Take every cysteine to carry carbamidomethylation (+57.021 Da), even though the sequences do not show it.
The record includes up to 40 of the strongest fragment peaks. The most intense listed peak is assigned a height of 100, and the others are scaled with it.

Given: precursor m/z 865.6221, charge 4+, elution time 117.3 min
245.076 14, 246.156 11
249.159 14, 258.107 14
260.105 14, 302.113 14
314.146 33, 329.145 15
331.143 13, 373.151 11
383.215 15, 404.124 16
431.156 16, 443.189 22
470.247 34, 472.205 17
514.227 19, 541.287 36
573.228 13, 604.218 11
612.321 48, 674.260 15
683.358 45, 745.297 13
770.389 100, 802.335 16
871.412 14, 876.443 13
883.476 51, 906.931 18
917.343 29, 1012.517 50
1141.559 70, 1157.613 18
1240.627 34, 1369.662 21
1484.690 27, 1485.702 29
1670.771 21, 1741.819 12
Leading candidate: NAQEACAGDPTSGECVAAWDEVEELSAAASHAR
Match confidence: 99%
Modified residues: only the fixed ones; Chemical formula: C140H215N43O56S2; Calculated monoisotopic mass: 3458.4739 Da; Mass error: -4.2 ppm; Explained intensity: 91%; Stretches of unproven order: N1-Q3, G8-D9, P10-V16, A32-R33
Ion assignments:
  245.08 int DE
  246.16 y2
  258.11 int QE
  260.11 int CV
  302.11 int WD
  314.15 b3
  329.15 int AQE
  331.14 int CVA
  373.15 int AWD
  383.22 y3
  404.12 int CAGD
  431.16 int WDE
  443.19 b4
  470.25 y4
  472.21 int PTSGE
  514.23 b5
  541.29 y5
  612.32 y6
  674.26 b6
  683.36 y7
  745.30 b7
  770.39 y8
  871.41 y16(2+)
  883.48 y9
  906.93 y17(2+)
  917.34 b9
  1012.52 y10
  1141.56 y11
  1240.63 y12
  1369.66 y13
  1484.69 y14
  1485.70 y14 isotope
  1670.77 y15
  1741.82 y16

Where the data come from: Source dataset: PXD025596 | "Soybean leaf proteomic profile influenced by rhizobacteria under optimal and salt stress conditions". The sample was taken from Glycine max. Sample conditions: material: leaf; setting: growth chamber, vermiculite; time: 28 days after planting. Proteins were digested with trypsin. Instrument for these spectra: Q Exactive HF.